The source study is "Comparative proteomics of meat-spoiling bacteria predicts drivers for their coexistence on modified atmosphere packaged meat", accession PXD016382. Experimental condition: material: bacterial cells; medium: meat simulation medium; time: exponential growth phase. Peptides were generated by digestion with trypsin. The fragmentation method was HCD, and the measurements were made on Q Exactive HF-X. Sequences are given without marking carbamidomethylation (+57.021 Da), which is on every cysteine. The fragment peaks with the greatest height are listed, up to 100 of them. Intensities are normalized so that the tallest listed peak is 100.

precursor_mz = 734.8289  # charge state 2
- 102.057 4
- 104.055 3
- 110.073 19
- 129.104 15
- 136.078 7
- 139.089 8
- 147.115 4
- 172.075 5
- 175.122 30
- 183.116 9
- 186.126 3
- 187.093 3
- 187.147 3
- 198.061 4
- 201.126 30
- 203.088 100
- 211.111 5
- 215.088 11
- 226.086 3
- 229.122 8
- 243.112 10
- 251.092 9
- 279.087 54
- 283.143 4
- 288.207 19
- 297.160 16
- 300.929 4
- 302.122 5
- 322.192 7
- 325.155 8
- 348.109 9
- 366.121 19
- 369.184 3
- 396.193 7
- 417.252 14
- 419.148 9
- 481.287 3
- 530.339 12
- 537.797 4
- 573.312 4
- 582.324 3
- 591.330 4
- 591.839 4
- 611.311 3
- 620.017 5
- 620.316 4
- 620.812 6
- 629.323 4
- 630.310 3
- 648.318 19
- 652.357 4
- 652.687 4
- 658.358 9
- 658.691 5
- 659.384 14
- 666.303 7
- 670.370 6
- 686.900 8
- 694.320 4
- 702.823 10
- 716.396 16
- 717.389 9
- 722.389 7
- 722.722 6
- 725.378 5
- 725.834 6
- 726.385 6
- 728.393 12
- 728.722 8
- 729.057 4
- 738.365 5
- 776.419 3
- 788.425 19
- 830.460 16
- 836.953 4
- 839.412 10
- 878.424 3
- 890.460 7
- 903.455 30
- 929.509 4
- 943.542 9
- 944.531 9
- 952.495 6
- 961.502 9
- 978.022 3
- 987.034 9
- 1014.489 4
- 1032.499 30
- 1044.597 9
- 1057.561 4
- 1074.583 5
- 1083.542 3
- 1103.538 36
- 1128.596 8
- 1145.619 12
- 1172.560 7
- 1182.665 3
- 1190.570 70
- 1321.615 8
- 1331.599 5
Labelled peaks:
* 102.057 = Imm-E
* 104.055 = Imm-M
* 175.122 = y1
* 215.088 = b2-CH4SO
* 251.092 = a2
* 279.087 = b2
* 288.207 = y2
* 302.122 = b3-CH4SO
* 348.109 = b3-H2O
* 366.121 = b3
* 417.252 = y3
* 419.148 = b4-H2O
* 530.339 = y4
* 659.384 = y5
* 788.425 = y6
* 903.455 = y7
* 1014.489 = y8-H2O
* 1032.499 = y8
* 1103.538 = y9
* 1172.560 = y10-H2O
* 1190.570 = y10
* 1321.615 = y11
Leading candidate: M[Oxidation]MSAEDEEIELR, probable, 90%; MM[Oxidation]SAEDEEIELR, outside chance, 10%
Elemental formula: C58H97N15O25S2; Theoretical neutral mass: 1467.6221 Da; Matched intensity: 40%; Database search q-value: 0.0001; Protein: DNA-directed RNA polymerase subunit beta (rpoB, A0A1D2JV75); Taxon: Brochothrix thermosphacta; Measured neutral mass: 1467.643 Da; Order taken from the database: none